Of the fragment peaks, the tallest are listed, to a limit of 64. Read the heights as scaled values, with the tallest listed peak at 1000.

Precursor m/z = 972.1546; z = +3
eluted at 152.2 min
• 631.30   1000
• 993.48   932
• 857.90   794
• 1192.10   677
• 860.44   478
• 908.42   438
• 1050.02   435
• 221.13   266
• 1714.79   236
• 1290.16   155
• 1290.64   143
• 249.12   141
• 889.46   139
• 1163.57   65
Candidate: TFSPVGGGLIGITPGAQGNTNKTDPEETR - 0.90
Modifications: none | Elemental formula: C124H200N36O45 | Calculated monoisotopic mass: 2913.4468 Da | Mass error: -1.7 ppm | Explained intensity: 95% | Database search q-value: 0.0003 | From protein: Outer membrane ferric siderophore receptor (PP_0267, Q88R67) | Precursor neutral mass: 2913.442 Da | Order taken from the database: T1-F2, P4-V5, G7-L9, G11-I12, P14-D24, P25-R29
Ions assigned:
| m/z | ion |
|---|---|
| 221.13 | a2 |
| 249.12 | b2 |
| 631.30 | y5 |
| 857.90 | y16^2 |
| 860.44 | y26^3 |
| 908.42 | y17^2 |
| 993.48 | y19^2 |
| 1050.02 | y20^2 |
| 1163.57 | y23^2 |
| 1192.10 | y24^2 |
| 1290.16 | y26^2 |
| 1714.79 | y16 |

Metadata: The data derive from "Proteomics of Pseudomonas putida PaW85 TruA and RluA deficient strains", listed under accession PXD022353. Species of origin: Pseudomonas putida KT2440. For digestion, trypsin was used. Recorded on LTQ Orbitrap XL.